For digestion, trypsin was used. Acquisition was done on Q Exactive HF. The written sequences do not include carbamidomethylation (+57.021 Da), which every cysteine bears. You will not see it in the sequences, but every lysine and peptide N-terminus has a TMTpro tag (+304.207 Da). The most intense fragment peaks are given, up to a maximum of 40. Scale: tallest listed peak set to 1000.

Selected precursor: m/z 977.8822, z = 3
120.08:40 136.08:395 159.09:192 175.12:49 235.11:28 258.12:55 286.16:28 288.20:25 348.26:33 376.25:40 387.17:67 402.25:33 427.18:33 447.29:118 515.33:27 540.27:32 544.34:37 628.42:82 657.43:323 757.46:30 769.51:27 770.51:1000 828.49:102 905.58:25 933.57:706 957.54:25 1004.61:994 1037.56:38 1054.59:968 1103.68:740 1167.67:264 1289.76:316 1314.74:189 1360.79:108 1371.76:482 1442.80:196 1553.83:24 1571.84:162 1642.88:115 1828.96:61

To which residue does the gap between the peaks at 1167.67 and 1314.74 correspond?
Between the peaks lies a gap of 147.07, matching phenylalanine (F), for which the residue mass is 147.07.

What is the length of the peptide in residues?
24 residues in total.

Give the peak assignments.
770.51 b5
1004.61 b7
1054.59 y9
1103.68 b8
933.57 b6
1371.76 y12
136.08 Y immonium
657.43 b4
1289.76 b9
1167.67 y10
1442.80 y13
159.09 W immonium
1314.74 y11
1571.84 y14
447.29 b2
1642.88 y15
1360.79 b10
828.49 y7
628.42 y5
387.17 internal WAE
1828.96 y16
258.12 internal WA
175.12 y1
376.25 b1
120.08 F immonium
1037.56 y9-17
544.34 b3
348.26 a1
427.18 internal PEAE
402.25 y3
540.27 internal PEAEL
757.46 y6
286.16 internal VW
235.11 internal YA
515.33 y4
957.54 y8
905.58 a6
288.20 y2
1553.83 y14-18

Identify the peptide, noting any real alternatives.
* AAPILYAVWAEAGFLPEAELLNLR, probability 0.99